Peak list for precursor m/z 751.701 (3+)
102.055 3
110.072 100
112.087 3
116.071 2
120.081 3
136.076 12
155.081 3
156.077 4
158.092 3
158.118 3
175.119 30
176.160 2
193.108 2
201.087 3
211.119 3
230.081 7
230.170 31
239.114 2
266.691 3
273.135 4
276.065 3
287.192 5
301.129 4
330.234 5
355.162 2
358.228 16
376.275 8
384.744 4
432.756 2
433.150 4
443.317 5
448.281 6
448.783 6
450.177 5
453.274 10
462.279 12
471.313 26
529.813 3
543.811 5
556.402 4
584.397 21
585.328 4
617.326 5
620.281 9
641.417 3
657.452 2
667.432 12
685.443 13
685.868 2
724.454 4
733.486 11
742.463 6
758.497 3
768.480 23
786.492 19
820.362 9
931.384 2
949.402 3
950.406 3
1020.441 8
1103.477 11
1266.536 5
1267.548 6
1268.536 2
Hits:
#1 (+229.16)-GALLTTHYM(+15.99)AEAEAVC(+57.02)DR	0.99
Modifications: a TMT 6/10/11-plex tag on the N-terminus, oxidation on M9 and carbamidomethylation on C16
Calculated monoisotopic mass: 2252.0768 Da
Matched intensity: 83%
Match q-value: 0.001
Observed mass: 2252.081 Da
Identified fragments: 102.055: imm. E | 110.072: imm. H | 112.087: imm. R-NH3 | 136.076: imm. Y | 158.092: y1-NH3 | 175.119: y1 | 201.087: int AE | 211.119: int TH-CO | 230.170: whole tag | 239.114: int TH | 273.135: int HY-CO | 276.065: int C(+57.02)D | 287.192: b1 | 301.129: int HY | 330.234: a2 | 358.228: b2 | 433.150: y3-NH3 | 443.317: a3 | 450.177: y3 | 453.274: b7-H2O(2+) | 462.279: b7(2+) | 471.313: b3 | 543.811: b8(2+) | 556.402: a4 | 584.397: b4 | 617.326: b9(2+) | 620.281: y5 | 657.452: a5 | 667.432: b5-H2O | 685.443: b5 | 758.497: a6 | 768.480: b6-H2O | 786.492: b6 | 820.362: y7 | 949.402: y8 | 950.406: y8 iso1 | 1020.441: y9 | 1103.477: y10-CH4SO | 1266.536: y11-CH4SO | 1267.548: y11-CH4SO iso1

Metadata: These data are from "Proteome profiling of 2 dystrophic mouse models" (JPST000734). Sample origin: Mus musculus. The sample: strain: C57BL/6 background; material: tibialis anterior muscle; health: mixed: healthy and Duchenne muscular dystrophy models; multiplexed genotypes: wild type, mdx, mdx52 (3 mice each); fraction: IEF fraction 65. Digestion of the proteins employed trypsin. Acquisition details: instrument Q Exactive, fragmentation HCD.